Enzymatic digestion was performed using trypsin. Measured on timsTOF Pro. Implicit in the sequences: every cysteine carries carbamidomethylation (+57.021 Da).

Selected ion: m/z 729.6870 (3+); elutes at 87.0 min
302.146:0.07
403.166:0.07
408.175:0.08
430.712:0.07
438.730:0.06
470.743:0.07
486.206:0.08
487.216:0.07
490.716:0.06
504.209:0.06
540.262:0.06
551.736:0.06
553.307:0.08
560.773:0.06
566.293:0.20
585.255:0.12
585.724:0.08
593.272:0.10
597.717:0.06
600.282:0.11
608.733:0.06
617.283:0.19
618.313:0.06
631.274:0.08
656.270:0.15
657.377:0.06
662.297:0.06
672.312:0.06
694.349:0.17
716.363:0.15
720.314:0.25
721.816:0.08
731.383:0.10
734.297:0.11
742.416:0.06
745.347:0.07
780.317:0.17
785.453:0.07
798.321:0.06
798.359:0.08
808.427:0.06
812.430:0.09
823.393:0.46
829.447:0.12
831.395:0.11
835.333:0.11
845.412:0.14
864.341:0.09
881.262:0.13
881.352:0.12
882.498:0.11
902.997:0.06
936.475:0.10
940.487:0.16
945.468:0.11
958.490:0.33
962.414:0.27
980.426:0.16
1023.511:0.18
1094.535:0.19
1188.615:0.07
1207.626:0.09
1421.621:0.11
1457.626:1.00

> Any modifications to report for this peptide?
No, none to report.

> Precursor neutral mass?
2186.039 Da, obtained as 3 × (m/z − 1.00728).

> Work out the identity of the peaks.
ion	m/z
y4	566.293
y5	694.349
y6	823.393
y7	936.475
y8	1023.511
y9	1094.535
y10	1207.626
b7	780.317
b8	881.352
b9	980.426
b8-NH3	864.341
b9-H2O	962.414

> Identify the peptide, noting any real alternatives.
FQTSNSDTVLASLEQYVER
Conf.: 99%

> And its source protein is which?
Endoplasmin (A0A8C7VT06, Oncorhynchus mykiss), residues 513 to 531; number of other genes with the same peptide: 20.

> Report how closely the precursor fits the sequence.
Referenced to the computed m/z of 729.6903, the error is -4.6 ppm.